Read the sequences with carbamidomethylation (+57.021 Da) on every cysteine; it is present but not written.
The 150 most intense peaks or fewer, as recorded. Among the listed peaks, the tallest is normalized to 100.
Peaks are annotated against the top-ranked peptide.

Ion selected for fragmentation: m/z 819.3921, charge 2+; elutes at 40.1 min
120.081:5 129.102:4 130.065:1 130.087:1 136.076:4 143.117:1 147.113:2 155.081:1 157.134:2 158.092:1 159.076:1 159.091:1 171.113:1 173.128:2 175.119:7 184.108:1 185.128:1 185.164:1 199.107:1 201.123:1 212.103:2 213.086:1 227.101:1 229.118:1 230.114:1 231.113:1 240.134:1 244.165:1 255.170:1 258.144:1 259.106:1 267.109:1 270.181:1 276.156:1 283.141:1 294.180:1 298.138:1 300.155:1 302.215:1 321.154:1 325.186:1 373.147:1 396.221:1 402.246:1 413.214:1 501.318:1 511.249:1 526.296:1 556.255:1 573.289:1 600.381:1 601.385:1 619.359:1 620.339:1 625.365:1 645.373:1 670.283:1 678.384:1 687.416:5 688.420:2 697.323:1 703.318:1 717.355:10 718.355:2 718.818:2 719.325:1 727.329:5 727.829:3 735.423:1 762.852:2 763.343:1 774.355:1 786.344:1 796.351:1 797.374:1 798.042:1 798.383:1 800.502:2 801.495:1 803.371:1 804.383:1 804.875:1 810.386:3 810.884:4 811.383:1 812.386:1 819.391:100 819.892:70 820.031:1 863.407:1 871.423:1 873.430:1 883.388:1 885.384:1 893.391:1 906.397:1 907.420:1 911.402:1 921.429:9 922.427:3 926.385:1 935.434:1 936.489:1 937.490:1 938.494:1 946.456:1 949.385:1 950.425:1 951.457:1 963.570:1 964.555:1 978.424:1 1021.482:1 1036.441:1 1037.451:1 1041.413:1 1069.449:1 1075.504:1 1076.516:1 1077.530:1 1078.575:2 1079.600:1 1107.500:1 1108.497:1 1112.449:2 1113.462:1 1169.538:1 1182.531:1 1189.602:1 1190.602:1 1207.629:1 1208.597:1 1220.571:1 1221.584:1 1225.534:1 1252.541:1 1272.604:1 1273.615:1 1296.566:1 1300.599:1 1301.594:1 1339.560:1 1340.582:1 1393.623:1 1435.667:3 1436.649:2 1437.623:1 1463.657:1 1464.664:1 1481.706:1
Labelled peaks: nothing assigned
Assignment: unknown
Neutral mass: 1636.770 Da

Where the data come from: Taxon: Ursus arctos arctos. Sample conditions: material: blood plasma (EDTA); extract: 50K MWCO filter permeate. Enzyme: trypsin. Instrument: Q Exactive HF (fragmentation by HCD).